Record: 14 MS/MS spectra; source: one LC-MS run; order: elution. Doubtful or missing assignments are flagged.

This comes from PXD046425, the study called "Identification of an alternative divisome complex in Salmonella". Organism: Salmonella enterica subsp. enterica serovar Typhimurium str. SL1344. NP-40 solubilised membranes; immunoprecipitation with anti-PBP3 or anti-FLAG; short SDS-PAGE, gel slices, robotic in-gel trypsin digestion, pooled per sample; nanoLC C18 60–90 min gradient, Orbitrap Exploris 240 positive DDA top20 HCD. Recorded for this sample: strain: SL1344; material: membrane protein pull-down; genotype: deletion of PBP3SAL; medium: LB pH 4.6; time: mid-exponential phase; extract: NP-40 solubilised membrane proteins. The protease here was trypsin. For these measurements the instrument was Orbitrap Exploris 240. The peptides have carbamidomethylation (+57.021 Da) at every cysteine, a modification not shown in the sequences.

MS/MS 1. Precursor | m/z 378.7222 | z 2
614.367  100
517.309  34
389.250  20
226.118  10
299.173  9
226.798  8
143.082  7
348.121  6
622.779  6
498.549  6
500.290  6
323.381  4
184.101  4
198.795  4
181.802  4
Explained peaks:
389.250,y(3) +ITR
517.309,y(4) +Q
614.367,y(5) +P
143.082,b(2) +AA
500.290,y(4)-NH3
299.173,y(5)-NH3++
226.118,PQ internal
ID: AAPQITR
Probability correct: 0.95
Measured neutral mass: 755.430 Da

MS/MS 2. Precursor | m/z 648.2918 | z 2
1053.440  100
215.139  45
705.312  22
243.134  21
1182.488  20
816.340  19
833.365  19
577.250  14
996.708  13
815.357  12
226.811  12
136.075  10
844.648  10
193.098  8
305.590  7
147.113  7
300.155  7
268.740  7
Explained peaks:
147.113,y(1) +K
577.250,y(5)
705.312,y(6) +Q
833.365,y(7) +Q
1053.440,y(9) +GY
1182.488,y(10) +E
243.134,b(2) +LE
300.155,b(3) +G
815.357,y(7)-H2O
816.340,b(7)-H2O
215.139,a(2)
136.075,immonium Y
ID: LEGYQQDDAEK
Probability correct: 0.99
Measured neutral mass: 1294.569 Da

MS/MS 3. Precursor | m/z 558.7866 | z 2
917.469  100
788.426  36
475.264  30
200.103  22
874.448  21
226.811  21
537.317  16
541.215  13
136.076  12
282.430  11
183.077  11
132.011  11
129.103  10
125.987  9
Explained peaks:
475.264,y(5)
788.426,y(8) +EAI
917.469,y(9) +E
200.103,b(2) +AQ
183.077,b(2)-NH3
ID: AQEEAISAAAR
Probability correct: 0.90
Measured neutral mass: 1115.559 Da

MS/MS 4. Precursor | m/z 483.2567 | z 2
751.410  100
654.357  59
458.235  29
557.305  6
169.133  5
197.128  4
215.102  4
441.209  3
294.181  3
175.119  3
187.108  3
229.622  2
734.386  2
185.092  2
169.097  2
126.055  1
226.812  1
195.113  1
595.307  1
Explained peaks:
175.119,y(1) +R
458.235,y(4) +PGE
229.622,y(4)++
557.305,y(5) +V
654.357,y(6) +P
751.410,y(7) +P
215.102,b(2) +VD
441.209,y(4)-NH3
734.386,y(7)-NH3
187.108,a(2)
169.133,PV-CO internal
195.113,PP internal
197.128,PV internal
294.181,PPV internal
ID: VDPPVPGER
Probability correct: 0.99
Measured neutral mass: 964.499 Da

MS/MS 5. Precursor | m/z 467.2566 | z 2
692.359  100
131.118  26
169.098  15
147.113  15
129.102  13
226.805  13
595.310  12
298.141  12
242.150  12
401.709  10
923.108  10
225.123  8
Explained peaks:
147.113,y(1) +K
595.310,y(5)
692.359,y(6) +P
242.150,b(2) +IQ
129.102,y(1)-H2O
401.709,y(7)-H2O++
225.123,b(2)-NH3
169.098,PA internal
298.141,PAE internal
ID: IQPAEFTK
Probability correct: 0.90
Measured neutral mass: 932.499 Da

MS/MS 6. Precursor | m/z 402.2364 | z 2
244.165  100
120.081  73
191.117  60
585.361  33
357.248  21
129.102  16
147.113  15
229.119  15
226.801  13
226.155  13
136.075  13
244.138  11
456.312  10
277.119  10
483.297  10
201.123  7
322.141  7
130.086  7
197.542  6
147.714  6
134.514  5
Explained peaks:
147.113,y(1) +K
244.165,y(2) +P
357.248,y(3) +L
585.361,y(5) +EV
129.102,y(1)-H2O
130.086,y(1)-NH3
226.155,y(2)-H2O
191.117,a(2)
201.123,EV-CO internal
229.119,EV internal
277.119,FE internal
120.081,immonium F
ID: AFEVLPK
Probability correct: 0.99
Measured neutral mass: 802.458 Da

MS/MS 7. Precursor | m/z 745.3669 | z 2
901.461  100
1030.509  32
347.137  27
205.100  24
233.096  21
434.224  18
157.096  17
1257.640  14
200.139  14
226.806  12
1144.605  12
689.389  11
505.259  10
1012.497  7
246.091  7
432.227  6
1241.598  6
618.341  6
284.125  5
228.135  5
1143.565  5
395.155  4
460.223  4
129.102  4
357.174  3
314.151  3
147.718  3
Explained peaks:
434.224,y(4)
505.259,y(5) +A
618.341,y(6) +L
689.389,y(7) +A
901.461,y(9) +PD
1030.509,y(10) +E
1257.640,y(12) +NI
233.096,b(2) +TM
347.137,b(3) +N
460.223,b(4) +I
129.102,y(1)-H2O
1012.497,y(10)-H2O
205.100,a(2)
432.227,a(4)
200.139,NI-CO internal
228.135,NI internal
246.091,MN internal
284.125,PDA internal
357.174,NIE internal
ID: TMNIEPDALATGEK
Probability correct: 0.99
Measured neutral mass: 1488.719 Da

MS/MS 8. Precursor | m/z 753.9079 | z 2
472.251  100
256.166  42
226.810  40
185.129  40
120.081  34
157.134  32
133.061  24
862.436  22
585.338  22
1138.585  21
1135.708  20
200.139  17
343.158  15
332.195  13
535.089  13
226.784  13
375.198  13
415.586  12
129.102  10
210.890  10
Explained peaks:
375.198,y(4)
472.251,y(5) +P
585.338,y(6) +L
862.436,y(8) +NY
185.129,b(2) +AI
256.166,b(3) +A
129.102,y(1)-H2O
157.134,a(2)
332.195,ALF internal
120.081,immonium F
ID: AIALFENYLPGGNK
Probability correct: 0.90
Measured neutral mass: 1505.801 Da

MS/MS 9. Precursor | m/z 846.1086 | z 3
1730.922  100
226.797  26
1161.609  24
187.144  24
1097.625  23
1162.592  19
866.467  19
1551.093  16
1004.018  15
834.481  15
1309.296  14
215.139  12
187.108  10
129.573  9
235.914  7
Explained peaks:
1161.609,y(10)
1730.922,y(16)
1004.018,y(18)++ +FE
215.139,b(2) +TI
187.144,a(2)
ID: TITDVFEPGSTVKPMVVM(+15.99)TALQR
Probability correct: 0.35
Lower-ranked matches: TITDVFEPGSTVKPM(+15.99)VVMTALQR, probability 0.25; none of these, probability 0.40
Localization is not certain.
Measured neutral mass: 2535.304 Da

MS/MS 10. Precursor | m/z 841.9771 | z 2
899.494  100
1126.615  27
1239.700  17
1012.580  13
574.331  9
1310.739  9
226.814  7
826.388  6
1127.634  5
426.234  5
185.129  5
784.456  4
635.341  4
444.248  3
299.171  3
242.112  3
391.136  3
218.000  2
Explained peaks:
574.331,y(5)
899.494,y(8) +PLD
1012.580,y(9) +I
1126.615,y(10) +N
1239.700,y(11) +L
1310.739,y(12) +A
185.129,b(2) +AL
444.248,b(5) +STA
784.456,b(8) +LNI
426.234,b(5)-H2O
299.171,ALN internal
ID: ALSTALNIPLDQLSAR
Probability correct: 0.90
Measured neutral mass: 1681.940 Da

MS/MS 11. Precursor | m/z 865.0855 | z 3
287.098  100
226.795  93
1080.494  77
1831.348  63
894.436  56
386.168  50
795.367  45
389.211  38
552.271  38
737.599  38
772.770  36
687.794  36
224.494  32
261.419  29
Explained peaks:
389.211,y(3) +NQK
552.271,y(4) +Y
795.367,y(6) +NE
894.436,y(7) +V
1080.494,y(9) +DA
287.098,b(3) +DGN
386.168,b(4) +V
ID: DGNVVSLSGEAQSGLVDAVNEYNQK
Probability correct: 0.90
Measured neutral mass: 2592.235 Da

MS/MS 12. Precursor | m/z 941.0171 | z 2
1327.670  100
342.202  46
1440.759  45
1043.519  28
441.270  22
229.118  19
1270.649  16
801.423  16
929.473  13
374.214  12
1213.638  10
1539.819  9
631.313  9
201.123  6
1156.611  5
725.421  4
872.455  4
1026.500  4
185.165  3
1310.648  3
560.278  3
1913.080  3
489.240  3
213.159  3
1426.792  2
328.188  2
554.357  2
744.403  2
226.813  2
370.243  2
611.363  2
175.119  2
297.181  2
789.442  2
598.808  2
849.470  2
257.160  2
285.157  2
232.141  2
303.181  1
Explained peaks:
175.119,y(1) +R
232.141,y(2) +G
303.181,y(3) +A
374.214,y(4) +A
489.240,y(5) +D
560.278,y(6) +A
631.313,y(7) +A
744.403,y(8) +I
801.423,y(9) +G
872.455,y(10) +A
929.473,y(11) +G
1043.519,y(12) +N
1156.611,y(13) +I
1213.638,y(14) +G
1270.649,y(15) +G
1327.670,y(16) +G
1440.759,y(17) +I
1539.819,y(18) +V
229.118,b(2) +DL
342.202,b(3) +I
441.270,b(4) +V
554.357,b(5) +I
725.421,b(8) +GGG
1026.500,y(12)-NH3
598.808,y(14)-NH3++
1310.648,y(16)-NH3
201.123,a(2)
185.165,IV-CO internal
213.159,IV internal
285.157,GIN internal
ID: DLIVIGGGINGAGIAADAAGR
Probability correct: 0.99
Measured neutral mass: 1880.020 Da

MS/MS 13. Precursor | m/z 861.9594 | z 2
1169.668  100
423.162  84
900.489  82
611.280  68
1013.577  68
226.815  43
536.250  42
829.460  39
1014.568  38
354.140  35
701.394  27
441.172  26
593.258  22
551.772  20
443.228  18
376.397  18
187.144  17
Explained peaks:
701.394,y(6)
829.460,y(7) +Q
900.489,y(8) +A
1013.577,y(9) +L
1169.668,y(11) +GV
354.140,b(4)
441.172,b(5) +S
611.280,b(7) +LG
443.228,y(4)-NH3
423.162,b(5)-H2O
536.250,b(6)-H2O
ID: (-17.03)-QANGSLGVLAQQLQNAK
Probability correct: 0.99
Measured neutral mass: 1721.904 Da

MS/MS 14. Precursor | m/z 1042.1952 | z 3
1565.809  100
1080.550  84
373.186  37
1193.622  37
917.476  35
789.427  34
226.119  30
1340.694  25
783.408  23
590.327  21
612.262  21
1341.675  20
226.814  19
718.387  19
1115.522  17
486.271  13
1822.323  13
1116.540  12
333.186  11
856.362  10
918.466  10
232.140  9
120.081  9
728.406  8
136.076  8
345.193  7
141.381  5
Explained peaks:
232.140,y(2) +GR
333.186,y(3) +T
590.327,y(6) +SGL
718.387,y(7) +Q
789.427,y(8) +A
917.476,y(9) +Q
1080.550,y(10) +Y
1193.622,y(11) +I
1340.694,y(12) +F
1565.809,y(14) +PQ
783.408,y(14)++
1115.522,b(10)
486.271,y(5)-NH3
612.262,b(6)-H2O
226.119,PQ internal
373.186,PFQ internal
120.081,immonium F
136.076,immonium Y
ID: ELGSNEPFQLLETTPQFIYQAQSGLTGR
Probability correct: 0.90
Measured neutral mass: 3123.564 Da